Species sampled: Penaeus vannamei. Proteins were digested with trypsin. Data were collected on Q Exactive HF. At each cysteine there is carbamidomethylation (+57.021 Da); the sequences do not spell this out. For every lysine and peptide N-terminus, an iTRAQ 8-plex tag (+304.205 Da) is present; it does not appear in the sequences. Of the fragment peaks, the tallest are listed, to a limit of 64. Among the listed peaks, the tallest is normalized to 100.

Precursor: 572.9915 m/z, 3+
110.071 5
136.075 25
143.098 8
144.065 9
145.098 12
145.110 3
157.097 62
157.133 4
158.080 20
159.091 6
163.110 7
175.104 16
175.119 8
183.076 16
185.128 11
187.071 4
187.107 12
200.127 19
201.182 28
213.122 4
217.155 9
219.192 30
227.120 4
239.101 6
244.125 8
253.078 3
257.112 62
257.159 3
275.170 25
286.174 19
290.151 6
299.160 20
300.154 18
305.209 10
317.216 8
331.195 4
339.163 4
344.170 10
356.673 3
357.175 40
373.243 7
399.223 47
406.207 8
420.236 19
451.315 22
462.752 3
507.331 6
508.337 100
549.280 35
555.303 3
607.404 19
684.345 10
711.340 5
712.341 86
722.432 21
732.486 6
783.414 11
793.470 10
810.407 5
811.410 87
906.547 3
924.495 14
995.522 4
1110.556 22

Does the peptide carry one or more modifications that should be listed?
No modifications to list.

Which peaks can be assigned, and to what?
136.075 = immonium Y, 157.097 = internal-VG, 157.133 = internal-LA-28, 185.128 = internal-LA, 187.071 = internal-AD, 300.154 = internal-LAD, 305.209 = cleaved tag, 399.223 = internal-VLAD, 420.236 = b1, 451.315 = y1, 508.337 = y2, 549.280 = b2, 607.404 = y3, 684.345 = a3, 712.341 = b3, 722.432 = y4, 783.414 = a4, 793.470 = y5, 811.410 = b4, 906.547 = y6, 924.495 = b5, 995.522 = b6, 1110.556 = b7

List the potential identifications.
DEYVLADVGK (99%)

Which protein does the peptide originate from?
protein-glutamine gamma-glutamyltransferase (B6CGM1), residues 218 to 227 (shared; other genes: 1).

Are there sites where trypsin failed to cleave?
There are none.